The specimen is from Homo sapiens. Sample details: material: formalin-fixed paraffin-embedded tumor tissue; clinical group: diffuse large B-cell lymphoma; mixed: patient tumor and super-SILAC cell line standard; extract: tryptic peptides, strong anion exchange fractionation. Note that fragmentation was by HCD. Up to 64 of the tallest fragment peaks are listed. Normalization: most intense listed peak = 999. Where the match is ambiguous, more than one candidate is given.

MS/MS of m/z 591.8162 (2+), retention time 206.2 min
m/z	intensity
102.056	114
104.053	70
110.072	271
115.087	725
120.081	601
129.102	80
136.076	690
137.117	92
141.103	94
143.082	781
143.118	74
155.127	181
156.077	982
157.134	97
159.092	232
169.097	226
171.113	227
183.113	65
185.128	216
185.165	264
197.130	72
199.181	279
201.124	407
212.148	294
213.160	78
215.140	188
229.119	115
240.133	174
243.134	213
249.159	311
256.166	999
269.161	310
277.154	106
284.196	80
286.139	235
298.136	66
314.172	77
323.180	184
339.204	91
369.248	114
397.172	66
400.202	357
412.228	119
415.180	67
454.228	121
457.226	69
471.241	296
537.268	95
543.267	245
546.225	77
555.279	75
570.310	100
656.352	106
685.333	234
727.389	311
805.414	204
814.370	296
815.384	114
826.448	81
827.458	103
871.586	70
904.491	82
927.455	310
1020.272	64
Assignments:
156.08 y(1)
269.16 y(2)
400.20 y(3)
471.24 y(4)
570.31 y(5)
685.33 y(6)
814.37 y(7)
927.46 y(8)
143.08 b(1)
256.17 b(2)
369.25 b(3)
115.09 a(1)
143.12 internal-VA-28
171.11 internal-VA
215.14 internal-LE-28
243.13 internal-LE
286.14 internal-DVA
415.18 internal-EDVA
457.23 internal-LEDV
102.06 Imm-E
104.05 Imm-M
110.07 Imm-H
Peptide: (carb)-VILEDVAMLH (99%)
Theoretical neutral mass: 1181.6114 Da; Precursor error: +5.4 ppm; Explained intensity: 50%; Cleavages seen: 9 of 9; From protein: Bifunctional glutamate/proline--tRNA ligase (EPRS1, P07814)